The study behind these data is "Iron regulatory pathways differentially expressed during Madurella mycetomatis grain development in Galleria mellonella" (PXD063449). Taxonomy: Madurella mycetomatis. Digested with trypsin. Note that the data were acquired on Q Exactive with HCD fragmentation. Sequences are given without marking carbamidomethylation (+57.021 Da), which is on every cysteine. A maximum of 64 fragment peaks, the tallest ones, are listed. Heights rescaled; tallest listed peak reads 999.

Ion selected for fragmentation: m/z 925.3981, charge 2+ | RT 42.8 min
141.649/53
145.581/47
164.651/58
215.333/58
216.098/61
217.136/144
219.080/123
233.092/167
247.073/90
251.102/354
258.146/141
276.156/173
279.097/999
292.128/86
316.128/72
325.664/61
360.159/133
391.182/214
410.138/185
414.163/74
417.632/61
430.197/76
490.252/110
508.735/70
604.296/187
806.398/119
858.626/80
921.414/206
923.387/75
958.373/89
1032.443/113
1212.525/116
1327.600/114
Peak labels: 276.156 is y2+ +EK; 391.182 is y3+ +D; 490.252 is y4+ +V; 604.296 is y5+ +N; 806.398 is y7+ +TT; 921.414 is y8+ +D; 1212.525 is y10+ +YQ; 279.097 is b2+ +YD; 410.138 is b3+ +M; 258.146 is y2-H2O+; 1032.443 is y9-NH3+; 251.102 is a2+; 216.098 is internal-TN; 219.080 is internal-DM-CO; 247.073 is internal-DM; 292.128 is internal-YQ; 360.159 is internal-DMI; 430.197 is internal-TNVD
Candidate: YDMIDYQDTTNVDEK, very likely, 90%
Mass error: +5.0 ppm
Matched intensity: 74%
Backbone bonds with an ion: 9 of 14
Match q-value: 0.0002
Protein: Mitochondrial peroxiredoxin PRX1 (MMYC01_202536, A0A175W8P5)
Protein positions: 114-128
Protein's organism: Madurella mycetomatis
Specificity: one end was not made by the enzyme
Order taken from the database: Y1-D2, I4-D5, Y6-Q7, E14-K15